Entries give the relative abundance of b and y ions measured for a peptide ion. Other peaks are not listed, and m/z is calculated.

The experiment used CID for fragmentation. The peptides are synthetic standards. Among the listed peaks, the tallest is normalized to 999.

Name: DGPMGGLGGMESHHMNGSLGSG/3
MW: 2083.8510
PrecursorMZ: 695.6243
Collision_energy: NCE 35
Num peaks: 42
220.09 26 y(3)
270.11 90 b(3)
333.18 18 y(4)
401.15 82 b(4)
420.21 21 y(5)
430.19 12 y(9)^2
458.17 90 b(5)
477.23 19 y(6)
498.72 28 y(10)^2
515.19 40 b(6)
542.24 28 y(11)^2
591.27 51 y(7)
613.75 135 b(13)^2
628.28 166 b(7)
672.28 54 y(13)^2
682.28 75 b(14)^2
685.30 72 b(8)
722.31 21 y(8)
729.30 252 y(15)^2
742.32 20 b(9)
747.80 40 b(15)^2
785.84 71 y(16)^2
804.82 48 b(16)^2
814.35 374 y(17)^2
842.86 999 y(18)^2
859.37 39 y(9)
873.36 31 b(10)
876.85 148 b(18)^2
908.38 131 y(19)^2
933.39 503 b(19)^2
956.91 85 y(20)^2
961.90 816 b(20)^2
985.42 21 y(21)^2
996.43 67 y(10)
1002.40 20 b(11)
1005.42 64 b(21)^2
1083.46 9 y(11)
1089.43 19 b(12)
1212.51 1 y(12)
1226.49 1 b(13)
1343.55 1 y(13)
1494.59 1 b(15)

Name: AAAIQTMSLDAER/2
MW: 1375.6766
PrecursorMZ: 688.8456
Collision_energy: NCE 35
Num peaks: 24
214.12 102 b(3)
304.16 47 y(2)
327.20 194 b(4)
375.20 207 y(3)
411.19 10 y(7)^2
455.26 140 b(5)
490.23 437 y(4)
525.75 86 y(9)^2
556.31 118 b(6)
582.29 202 y(10)^2
603.31 252 y(5)
617.81 86 y(11)^2
653.33 23 y(12)^2
774.38 75 b(8)
821.38 578 y(7)
887.47 100 b(9)
922.43 999 y(8)
1002.49 86 b(10)
1050.49 900 y(9)
1073.53 28 b(11)
1163.57 66 y(10)
1202.57 47 b(12)
1234.61 26 y(11)
1305.65 1 y(12)

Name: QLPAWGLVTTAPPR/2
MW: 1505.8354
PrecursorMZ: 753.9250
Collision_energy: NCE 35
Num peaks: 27
242.15 44 b(2)
272.17 17 y(2)
339.20 3 b(3)
369.22 808 y(3)
371.22 4 y(7)^2
410.24 10 b(4)
440.26 148 y(4)
456.27 6 y(9)^2
541.31 82 y(5)
549.31 30 y(10)^2
596.32 105 b(5)
633.35 999 y(12)^2
642.36 251 y(6)
653.34 32 b(6)
741.43 135 y(7)
766.42 44 b(7)
854.51 45 y(8)
865.49 99 b(8)
911.53 359 y(9)
966.54 39 b(9)
1067.59 60 b(10)
1097.61 96 y(10)
1138.63 449 b(11)
1168.65 11 y(11)
1235.68 11 b(12)
1265.70 581 y(12)
1332.73 6 b(13)

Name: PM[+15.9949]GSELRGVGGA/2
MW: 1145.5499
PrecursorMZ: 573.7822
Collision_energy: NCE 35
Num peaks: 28
204.10 55 y(3)
245.10 189 b(2)
302.12 51 b(3)
303.17 11 y(4)
315.19 4 y(7)^2
360.19 37 y(5)
379.71 7 y(8)^2
389.15 38 b(4)
394.19 48 b(7)^2
422.70 47 b(8)^2
423.23 28 y(9)^2
472.24 325 b(9)^2
500.75 144 b(10)^2
516.29 226 y(6)
518.19 135 b(5)
525.26 119 y(11)^2
529.26 127 b(11)^2
629.37 332 y(7)
631.28 43 b(6)
758.42 122 y(8)
787.38 87 b(7)
844.40 25 b(8)
845.45 99 y(9)
902.47 999 y(10)
943.47 82 b(9)
1000.49 13 b(10)
1049.50 129 y(11)
1057.51 1 b(11)

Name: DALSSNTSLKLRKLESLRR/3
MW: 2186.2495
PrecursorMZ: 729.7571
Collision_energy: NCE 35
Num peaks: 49
266.17 40 y(4)^2
300.16 40 b(3)
330.69 3 y(5)^2
331.22 5 y(2)
387.19 24 b(4)
387.24 24 y(6)^2
444.30 9 y(3)
451.28 22 y(7)^2
474.22 4 b(5)
509.26 4 b(10)^2
529.33 30 y(8)^2
531.34 55 y(4)
565.81 8 b(11)^2
585.88 48 y(9)^2
588.26 7 b(6)
643.86 22 b(12)^2
649.92 79 y(10)^2
660.38 52 y(5)
689.31 29 b(7)
706.46 64 y(11)^2
749.98 103 y(12)^2
764.45 36 b(14)^2
773.46 23 y(6)
776.34 6 b(8)
800.50 150 y(13)^2
828.97 119 b(15)^2
857.53 229 y(14)^2
872.48 34 b(16)^2
889.43 10 b(9)
901.04 401 y(15)^2
901.56 401 y(7)
929.03 51 b(17)^2
944.56 999 y(16)^2
1001.10 172 y(17)^2
1007.08 703 b(18)^2
1017.52 66 b(10)
1036.62 3 y(18)^2
1057.66 4 y(8)
1130.61 11 b(11)
1170.74 2 y(9)
1286.71 10 b(12)
1411.92 1 y(11)
1414.80 3 b(13)
1498.95 1 y(12)
1527.89 1 b(14)
1600.00 1 y(13)
1656.93 12 b(15)
1714.04 21 y(14)
1857.04 1 b(17)

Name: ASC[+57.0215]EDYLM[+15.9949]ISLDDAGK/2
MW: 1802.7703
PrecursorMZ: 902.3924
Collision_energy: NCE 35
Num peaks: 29
275.17 32 y(3)
319.11 10 b(3)
390.20 95 y(4)
448.15 32 b(4)
505.23 179 y(5)
563.18 68 b(5)
618.31 185 y(6)
621.31 9 y(11)^2
705.34 999 y(7)
726.24 114 b(6)
743.34 16 y(13)^2
818.43 449 y(8)
823.36 324 y(14)^2
839.32 241 b(7)
866.87 85 y(15)^2
965.46 487 y(9)
986.36 181 b(8)
1078.54 450 y(10)
1099.44 390 b(9)
1186.48 65 b(10)
1241.61 232 y(11)
1299.56 44 b(11)
1356.64 199 y(12)
1414.59 57 b(12)
1485.68 74 y(13)
1529.61 37 b(13)
1600.65 40 b(14)
1645.71 4 y(14)
1657.67 14 b(15)

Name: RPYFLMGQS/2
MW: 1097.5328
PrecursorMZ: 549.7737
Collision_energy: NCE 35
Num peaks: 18
234.11 19 y(2)
254.16 98 b(2)
291.13 47 y(3)
339.19 7 b(5)^2
404.71 52 b(6)^2
417.22 33 b(3)
422.17 86 y(4)
433.22 124 b(7)^2
497.25 999 b(8)^2
535.25 66 y(5)
564.29 83 b(4)
677.38 257 b(5)
682.32 23 y(6)
808.42 459 b(6)
845.39 60 y(7)
865.44 89 b(7)
942.44 1 y(8)
993.50 51 b(8)

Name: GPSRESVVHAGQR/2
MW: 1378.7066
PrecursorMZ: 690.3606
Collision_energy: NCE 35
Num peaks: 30
242.11 52 b(3)
303.18 39 y(2)
334.19 11 y(6)^2
357.18 27 b(7)^2
360.20 183 y(3)
398.21 317 b(4)
427.24 43 y(8)^2
431.24 425 y(4)
475.25 240 b(9)^2
491.76 50 y(9)^2
510.76 279 b(10)^2
527.26 352 b(5)
539.28 118 b(11)^2
568.30 761 y(5)
569.81 400 y(10)^2
603.30 523 b(12)^2
613.32 402 y(11)^2
614.29 160 b(6)
661.85 121 y(12)^2
667.36 953 y(6)
713.36 233 b(7)
766.43 459 y(7)
812.43 863 b(8)
853.46 999 y(8)
949.48 729 b(9)
982.51 856 y(9)
1020.52 250 b(10)
1077.54 177 b(11)
1205.60 490 b(12)
1225.64 31 y(11)

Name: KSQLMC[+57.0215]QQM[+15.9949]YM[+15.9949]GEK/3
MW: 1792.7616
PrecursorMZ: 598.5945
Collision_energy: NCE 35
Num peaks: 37
216.13 54 b(2)
229.14 9 b(4)^2
240.61 27 y(4)^2
276.16 46 y(2)
294.66 28 b(5)^2
322.14 18 y(5)^2
333.18 284 y(3)
344.19 105 b(3)
374.68 61 b(6)^2
395.66 117 y(6)^2
438.71 102 b(7)^2
457.28 401 b(4)
480.21 245 y(4)
502.74 339 b(8)^2
523.72 247 y(8)^2
576.25 609 b(9)^2
588.32 999 b(5)
603.73 32 y(9)^2
643.28 726 y(5)
657.79 135 b(10)^2
669.25 588 y(10)^2
725.80 309 y(11)^2
731.30 261 b(11)^2
748.35 293 b(6)
759.81 72 b(12)^2
790.31 864 y(6)
824.34 561 b(13)^2
833.34 88 y(13)^2
876.41 206 b(7)
918.37 312 y(7)
1004.47 60 b(8)
1046.43 54 y(8)
1151.50 12 b(9)
1206.46 11 y(9)
1314.56 5 b(10)
1337.50 2 y(10)
1461.60 1 b(11)

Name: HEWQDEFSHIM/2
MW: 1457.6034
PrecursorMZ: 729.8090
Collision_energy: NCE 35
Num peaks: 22
263.14 38 y(2)
267.11 96 b(2)
382.18 9 y(6)^2
400.20 37 y(3)
413.16 12 b(6)^2
453.19 85 b(3)
487.23 51 y(4)
530.21 61 b(8)^2
581.25 152 b(4)
598.74 999 b(9)^2
655.28 429 b(10)^2
661.28 52 y(10)^2
696.27 164 b(5)
763.34 58 y(6)
825.32 57 b(6)
878.37 40 y(7)
972.38 68 b(7)
1006.43 36 y(8)
1059.42 95 b(8)
1192.51 220 y(9)
1196.48 43 b(9)
1321.55 23 y(10)

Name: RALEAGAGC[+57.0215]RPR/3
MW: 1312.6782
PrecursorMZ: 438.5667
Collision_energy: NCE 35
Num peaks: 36
171.12 5 b(3)^2
175.12 103 y(1)
214.64 9 y(3)^2
228.15 28 b(2)
235.64 21 b(4)^2
271.16 39 b(5)^2
272.17 281 y(2)
294.66 4 y(4)^2
299.67 33 b(6)^2
323.17 103 y(5)^2
335.19 46 b(7)^2
341.23 140 b(3)
358.68 66 y(6)^2
363.70 27 b(8)^2
387.20 47 y(7)^2
422.71 999 y(8)^2
428.27 61 y(3)
443.71 16 b(9)^2
470.27 717 b(4)
487.24 110 y(9)^2
521.76 317 b(10)^2
541.31 200 b(5)
543.78 246 y(10)^2
570.29 76 b(11)^2
579.30 785 y(11)^2
588.30 19 y(4)
598.33 403 b(6)
645.32 52 y(5)
669.37 130 b(7)
716.36 5 y(6)
726.39 64 b(8)
773.38 3 y(7)
844.42 2 y(8)
886.42 33 b(9)
973.46 8 y(9)
1086.55 2 y(10)

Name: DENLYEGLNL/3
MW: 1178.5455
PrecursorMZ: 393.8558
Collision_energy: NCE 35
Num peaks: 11
132.10 417 y(1)
245.08 999 b(2)
246.14 242 y(2)
359.12 324 b(3)
359.23 324 y(3)
416.25 122 y(4)
472.20 357 b(4)
545.29 165 y(5)
708.36 16 y(6)
934.42 11 b(8)
935.48 13 y(8)

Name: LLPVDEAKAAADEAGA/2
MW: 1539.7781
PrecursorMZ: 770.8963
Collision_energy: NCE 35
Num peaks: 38
218.11 1 y(3)
227.18 5 b(2)
324.23 3 b(3)
347.16 1 y(4)
402.20 1 y(9)^2
423.30 11 b(4)
433.75 1 b(8)^2
462.18 2 y(5)
469.27 3 b(9)^2
502.24 1 y(11)^2
504.79 4 b(10)^2
533.22 54 y(6)
538.32 10 b(5)
540.31 8 b(11)^2
597.82 4 b(12)^2
604.26 53 y(7)
609.29 2 y(13)^2
657.81 999 y(14)^2
662.34 41 b(13)^2
667.37 25 b(6)
675.29 47 y(8)
714.35 34 y(15)^2
726.37 230 b(15)^2
738.40 56 b(7)
803.39 45 y(9)
866.50 42 b(8)
874.43 32 y(10)
937.54 32 b(9)
1003.47 30 y(11)
1008.57 165 b(10)
1079.61 3 b(11)
1118.50 47 y(12)
1194.64 2 b(12)
1217.56 7 y(13)
1314.62 60 y(14)
1323.68 46 b(13)
1394.72 1 b(14)
1451.74 1 b(15)